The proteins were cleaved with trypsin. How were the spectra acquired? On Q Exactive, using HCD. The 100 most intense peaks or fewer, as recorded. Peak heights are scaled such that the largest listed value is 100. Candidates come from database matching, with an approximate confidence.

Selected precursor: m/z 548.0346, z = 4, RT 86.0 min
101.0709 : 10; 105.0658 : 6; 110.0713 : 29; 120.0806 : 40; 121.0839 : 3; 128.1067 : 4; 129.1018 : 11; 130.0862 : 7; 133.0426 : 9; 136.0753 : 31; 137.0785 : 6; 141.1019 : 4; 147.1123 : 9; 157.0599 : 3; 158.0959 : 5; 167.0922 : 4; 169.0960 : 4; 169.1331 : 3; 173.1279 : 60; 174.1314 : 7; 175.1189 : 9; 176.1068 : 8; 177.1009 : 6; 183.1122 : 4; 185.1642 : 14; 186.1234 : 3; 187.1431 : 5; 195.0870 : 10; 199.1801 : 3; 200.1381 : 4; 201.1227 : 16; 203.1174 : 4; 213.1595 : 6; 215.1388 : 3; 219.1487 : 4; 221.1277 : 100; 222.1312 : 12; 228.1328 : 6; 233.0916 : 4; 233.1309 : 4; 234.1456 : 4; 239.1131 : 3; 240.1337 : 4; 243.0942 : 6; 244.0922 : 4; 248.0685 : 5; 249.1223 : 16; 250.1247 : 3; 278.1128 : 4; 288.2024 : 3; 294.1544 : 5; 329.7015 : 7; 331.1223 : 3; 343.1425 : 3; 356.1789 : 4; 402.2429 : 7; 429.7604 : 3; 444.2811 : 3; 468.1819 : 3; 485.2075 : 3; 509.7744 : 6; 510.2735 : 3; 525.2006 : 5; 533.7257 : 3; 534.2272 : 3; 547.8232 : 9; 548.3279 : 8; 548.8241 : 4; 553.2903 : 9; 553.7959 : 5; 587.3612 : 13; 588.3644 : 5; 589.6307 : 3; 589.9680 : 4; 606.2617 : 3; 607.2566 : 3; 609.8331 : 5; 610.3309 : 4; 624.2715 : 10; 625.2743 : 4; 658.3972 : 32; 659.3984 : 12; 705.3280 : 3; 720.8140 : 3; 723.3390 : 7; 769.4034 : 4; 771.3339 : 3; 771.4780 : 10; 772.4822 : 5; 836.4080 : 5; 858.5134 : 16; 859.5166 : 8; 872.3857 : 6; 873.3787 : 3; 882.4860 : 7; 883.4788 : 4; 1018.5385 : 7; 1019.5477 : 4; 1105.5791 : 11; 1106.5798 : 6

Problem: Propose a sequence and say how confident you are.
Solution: TFVGHTNDVLSC(cam)SIAK(cam)NLR
Confidence: 90%

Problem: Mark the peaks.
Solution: 221.1277 a2, 173.1279 int LS-CO, 120.0806 immonium F, 658.3972 y5, 110.0713 immonium H, 249.1223 b2, 201.1227 int LS, 858.5134 y7, 185.1642 int VL-CO, 587.3612 y4, 222.1312 a2 iso1, 659.3984 y5 iso1, 1105.5791 y9, 195.0870 int GH, 771.4780 y6, 133.0426 immonium C(cam), 553.2903 y9^2, 175.1189 y1, 859.5166 y7 iso1, 329.7015 y5^2, 402.2429 y3, 174.1314 int LS-CO iso1, 1018.5385 y8, 872.3857 b8, 228.1328 int NL, 509.7744 y8^2, 213.1595 int VL, 1106.5798 y9 iso1, 609.8331 y10^2, 294.1544 int VGH, 248.0685 int SC(cam), 553.7959 y9^2 iso1, 772.4822 y6 iso1, 588.3644 y4 iso1, 1019.5477 y8 iso1, 183.1122 int LS-H2O, 167.0922 int GH-CO, 200.1381 int NL-CO, 610.3309 y10^2 iso1, 510.2735 y8^2 iso1, 121.0839 immonium F iso1, 250.1247 b2 iso1, 429.7604 y7^2, 288.2024 y2, 331.1223 int TND, 239.1131 int HT, 468.1819 int HTND